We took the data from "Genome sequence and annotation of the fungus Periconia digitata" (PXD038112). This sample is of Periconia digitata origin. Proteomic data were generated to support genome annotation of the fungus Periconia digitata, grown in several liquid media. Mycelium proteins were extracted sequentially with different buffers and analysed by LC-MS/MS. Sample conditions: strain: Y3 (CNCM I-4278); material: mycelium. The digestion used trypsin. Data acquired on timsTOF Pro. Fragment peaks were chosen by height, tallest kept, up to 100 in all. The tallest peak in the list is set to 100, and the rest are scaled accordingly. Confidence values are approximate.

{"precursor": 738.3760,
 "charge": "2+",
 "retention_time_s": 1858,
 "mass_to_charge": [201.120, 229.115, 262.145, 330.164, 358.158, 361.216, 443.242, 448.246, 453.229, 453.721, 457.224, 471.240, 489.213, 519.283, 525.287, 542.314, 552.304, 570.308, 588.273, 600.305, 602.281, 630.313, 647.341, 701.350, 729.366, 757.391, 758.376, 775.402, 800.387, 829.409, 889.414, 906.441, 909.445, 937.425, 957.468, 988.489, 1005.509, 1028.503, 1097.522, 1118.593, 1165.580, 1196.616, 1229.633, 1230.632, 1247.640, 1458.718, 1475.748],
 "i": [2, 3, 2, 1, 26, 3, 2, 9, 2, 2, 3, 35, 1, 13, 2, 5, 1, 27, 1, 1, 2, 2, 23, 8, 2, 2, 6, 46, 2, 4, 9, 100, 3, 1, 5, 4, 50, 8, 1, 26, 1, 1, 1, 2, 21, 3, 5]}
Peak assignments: y8+ = 906.441, y9+ = 1005.509, y7+ = 775.402, b4+ = 471.240, b5+ = 570.308, b3+ = 358.158, y10+ = 1118.593, y6+ = 647.341, y11+ = 1247.640, y5+ = 519.283, y8-NH3+ = 889.414, y4+ = 448.246, b6+ = 701.350, b9+ = 1028.503, y7-NH3+ = 758.376, parent+ = 1475.748, a5+ = 542.314, b8+ = 957.468, b7+ = 829.409, y9-NH3+ = 988.489, y3+ = 361.216, b2+ = 229.115, b4-H2O+ = 453.229, y8++ = 453.721, y6-NH3+ = 630.313, y2+ = 262.145, y11-H2O+ isotope = 1230.632, parent-H2O++ = 729.366, a2+ = 201.120, y7-H2O+ = 757.391, b5-H2O+ = 552.304, b10-H2O+ = 1097.522, y11-H2O+ = 1229.633, a3+ = 330.164
Top candidate: DIELVMQQASVSR (firm)
Modifications: none | Elemental formula: C61H106N18O22S | Calculated monoisotopic mass: 1474.7450 Da | Intensity explained: 95% | Cleavages seen: 10 of 12 | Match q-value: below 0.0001 | From protein: Nascent polypeptide-associated complex subunit alpha (PDIGIT_LOCUS1399, A0A9W4XDZ3) | Species: Periconia digitata | Precursor neutral mass: 1474.737 Da